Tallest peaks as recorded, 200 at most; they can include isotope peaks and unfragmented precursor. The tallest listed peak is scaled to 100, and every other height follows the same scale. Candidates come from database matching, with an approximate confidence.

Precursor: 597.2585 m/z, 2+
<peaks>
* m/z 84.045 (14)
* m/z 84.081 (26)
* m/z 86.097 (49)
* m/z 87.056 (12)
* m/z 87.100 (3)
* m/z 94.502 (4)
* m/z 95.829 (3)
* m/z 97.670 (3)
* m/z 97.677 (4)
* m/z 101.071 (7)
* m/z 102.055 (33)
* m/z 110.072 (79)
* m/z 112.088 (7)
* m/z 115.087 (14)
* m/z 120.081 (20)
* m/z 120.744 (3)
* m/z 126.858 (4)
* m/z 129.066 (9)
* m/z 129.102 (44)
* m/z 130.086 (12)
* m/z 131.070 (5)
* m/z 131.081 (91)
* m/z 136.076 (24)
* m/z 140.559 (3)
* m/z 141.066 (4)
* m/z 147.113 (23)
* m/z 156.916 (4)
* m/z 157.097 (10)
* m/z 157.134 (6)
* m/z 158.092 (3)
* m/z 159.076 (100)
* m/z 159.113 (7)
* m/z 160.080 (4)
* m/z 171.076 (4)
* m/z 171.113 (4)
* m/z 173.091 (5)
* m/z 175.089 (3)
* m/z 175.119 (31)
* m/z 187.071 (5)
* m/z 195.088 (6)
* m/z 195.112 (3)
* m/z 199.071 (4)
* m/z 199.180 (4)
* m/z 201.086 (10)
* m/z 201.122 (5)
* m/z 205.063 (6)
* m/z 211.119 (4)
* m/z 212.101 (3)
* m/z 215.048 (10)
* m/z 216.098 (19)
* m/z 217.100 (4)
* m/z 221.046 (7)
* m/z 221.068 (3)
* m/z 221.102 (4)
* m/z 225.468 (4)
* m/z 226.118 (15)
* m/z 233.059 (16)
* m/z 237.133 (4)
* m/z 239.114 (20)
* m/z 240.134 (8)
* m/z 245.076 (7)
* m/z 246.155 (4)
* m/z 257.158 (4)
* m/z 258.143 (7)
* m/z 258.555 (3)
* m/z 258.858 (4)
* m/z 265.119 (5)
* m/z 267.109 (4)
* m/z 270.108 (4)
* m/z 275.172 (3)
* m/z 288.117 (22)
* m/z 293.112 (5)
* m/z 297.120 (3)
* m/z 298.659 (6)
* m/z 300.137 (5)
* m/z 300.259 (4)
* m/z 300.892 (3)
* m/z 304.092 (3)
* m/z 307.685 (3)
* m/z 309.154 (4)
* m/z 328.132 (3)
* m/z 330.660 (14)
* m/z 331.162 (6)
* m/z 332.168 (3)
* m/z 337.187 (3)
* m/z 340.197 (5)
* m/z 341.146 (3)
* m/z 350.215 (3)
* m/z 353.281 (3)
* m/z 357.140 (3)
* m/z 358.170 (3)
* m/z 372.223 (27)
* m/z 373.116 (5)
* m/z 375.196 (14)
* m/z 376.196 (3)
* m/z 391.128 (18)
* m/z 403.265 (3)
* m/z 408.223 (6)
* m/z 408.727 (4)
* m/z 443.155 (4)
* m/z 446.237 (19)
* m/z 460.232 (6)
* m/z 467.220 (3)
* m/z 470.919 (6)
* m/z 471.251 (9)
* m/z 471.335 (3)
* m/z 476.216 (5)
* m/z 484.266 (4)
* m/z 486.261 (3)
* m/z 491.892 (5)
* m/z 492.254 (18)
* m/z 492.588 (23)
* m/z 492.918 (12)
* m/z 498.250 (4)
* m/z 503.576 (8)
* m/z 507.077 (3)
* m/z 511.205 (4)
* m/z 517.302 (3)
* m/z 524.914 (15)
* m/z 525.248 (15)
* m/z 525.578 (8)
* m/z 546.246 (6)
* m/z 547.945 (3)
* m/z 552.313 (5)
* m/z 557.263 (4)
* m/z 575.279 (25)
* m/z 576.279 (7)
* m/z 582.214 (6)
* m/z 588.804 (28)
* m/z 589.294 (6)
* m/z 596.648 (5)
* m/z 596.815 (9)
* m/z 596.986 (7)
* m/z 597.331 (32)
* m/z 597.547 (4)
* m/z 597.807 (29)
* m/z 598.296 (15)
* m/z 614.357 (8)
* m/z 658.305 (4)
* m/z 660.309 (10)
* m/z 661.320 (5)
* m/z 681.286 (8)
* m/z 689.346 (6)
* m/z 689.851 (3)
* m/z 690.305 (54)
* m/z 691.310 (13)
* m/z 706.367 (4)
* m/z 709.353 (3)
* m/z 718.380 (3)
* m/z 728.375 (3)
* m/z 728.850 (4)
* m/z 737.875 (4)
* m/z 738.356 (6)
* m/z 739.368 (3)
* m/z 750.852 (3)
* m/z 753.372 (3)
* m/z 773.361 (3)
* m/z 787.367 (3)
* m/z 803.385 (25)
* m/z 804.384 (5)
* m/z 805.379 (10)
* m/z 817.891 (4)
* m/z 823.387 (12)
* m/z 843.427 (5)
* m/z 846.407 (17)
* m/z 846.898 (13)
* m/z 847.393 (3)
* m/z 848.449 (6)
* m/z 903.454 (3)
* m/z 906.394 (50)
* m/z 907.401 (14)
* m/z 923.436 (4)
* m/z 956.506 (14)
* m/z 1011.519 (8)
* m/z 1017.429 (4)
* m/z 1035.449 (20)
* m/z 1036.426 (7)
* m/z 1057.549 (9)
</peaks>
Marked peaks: 175.119 = y1 +R, 375.196 = y3 +AE, 446.237 = y4 +A, 575.279 = y5 +E, 690.305 = y6 +D, 803.385 = y7 +I, 906.394 = y8 +C, 1035.449 = y9 +E, 159.076 = b2 +SA, 288.117 = b3 +E, 391.128 = b4 +C, 158.092 = y1-NH3, 358.170 = y3-NH3, 557.263 = y5-H2O, 1017.429 = y9-H2O, 141.066 = b2-H2O, 270.108 = b3-H2O, 373.116 = b4-H2O, 131.081 = a2, 84.045 = immonium E-H2O, 86.097 = immonium L/I, 102.055 = immonium E, 112.088 = immonium R-NH3, 87.100 = immonium L/I M+1, 160.080 = b2 M+1, 376.196 = y3 M+1, 576.279 = y5 M+1, 691.310 = y6 M+1, 804.384 = y7 M+1, 907.401 = y8 M+1
Match: SAECIDEAAER 0.99
Calculated monoisotopic mass: 1192.5030 Da
Precursor error: -0.5 ppm
Explained intensity: 35%
Bonds covered: 8 of 10
From protein: Xaa-Arg dipeptidase (PM20D2, Q8IYS1)
Protein positions: 27-37
Observed mass: 1192.502 Da
Stretches of unproven order: S1-A2, A9-E10

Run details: The sample comes from Homo sapiens. GFP-Trap pull-down from transfected HEK293 lysates, on-bead trypsin/LysC digestion, C18 StageTip desalting; nanoLC (50 cm C18, 91 min gradient) on Q Exactive HF-X, data-dependent top-20 HCD, label-free quantification. Recorded for this sample: strain: HEK293; material: cell lysate; extract: GFP-Trap affinity pull-down. The peptides come from proteins digested with trypsin. Peptides were fragmented with HCD and the spectra were recorded on Q Exactive HF-X.